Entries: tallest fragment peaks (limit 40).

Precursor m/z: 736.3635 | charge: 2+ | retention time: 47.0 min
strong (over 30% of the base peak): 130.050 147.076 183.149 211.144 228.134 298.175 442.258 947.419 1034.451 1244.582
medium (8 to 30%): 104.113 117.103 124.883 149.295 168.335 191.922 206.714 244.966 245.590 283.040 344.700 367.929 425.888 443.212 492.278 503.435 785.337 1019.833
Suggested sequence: VQPLSPESEAC[+57.0215]VR
Conf.: high, 90%
Modifications: carbamidomethylation on C11 | Calculated monoisotopic mass: 1470.7137 Da | Mass error: -0.8 ppm | Organism: Sparus aurata | Residues the ladder does not order: V1-Q2, P3-L4, P6-R13
Interpreted peaks:
- y8, 947.419
- y9, 1034.451
- y11, 1244.582
- b2, 228.134
- int PLS, 298.175

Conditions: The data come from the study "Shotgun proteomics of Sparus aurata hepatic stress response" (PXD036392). Source species: Sparus aurata. Recorded for this sample: material: liver; trial: net handling; time: 45 days. The peptides result from digestion with trypsin. Analysis was carried out on Q Exactive.